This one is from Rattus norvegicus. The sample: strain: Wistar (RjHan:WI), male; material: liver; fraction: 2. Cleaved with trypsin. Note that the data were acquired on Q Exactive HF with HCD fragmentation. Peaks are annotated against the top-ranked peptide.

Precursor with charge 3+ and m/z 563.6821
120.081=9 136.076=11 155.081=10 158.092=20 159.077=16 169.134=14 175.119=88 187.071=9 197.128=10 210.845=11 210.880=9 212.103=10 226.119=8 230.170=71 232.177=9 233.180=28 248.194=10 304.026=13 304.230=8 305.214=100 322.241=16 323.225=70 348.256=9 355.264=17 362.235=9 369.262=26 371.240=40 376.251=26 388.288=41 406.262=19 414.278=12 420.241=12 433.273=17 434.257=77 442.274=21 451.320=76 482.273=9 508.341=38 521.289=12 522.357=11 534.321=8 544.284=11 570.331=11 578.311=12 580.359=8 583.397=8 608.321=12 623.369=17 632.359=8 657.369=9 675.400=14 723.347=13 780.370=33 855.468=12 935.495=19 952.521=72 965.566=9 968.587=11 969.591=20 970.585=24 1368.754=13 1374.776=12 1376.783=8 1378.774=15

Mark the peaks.
y1: 175.119
y5: 544.284
y6: 657.369
y8: 855.468
y9: 952.521
b1++: 369.262
y1-NH3: 158.092
y9-NH3: 935.495
whole tag: 305.214

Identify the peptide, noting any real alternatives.
  (+304.21)-K(+304.21)PPTLGPNTR - 98%

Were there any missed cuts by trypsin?
Missed cleavages: none.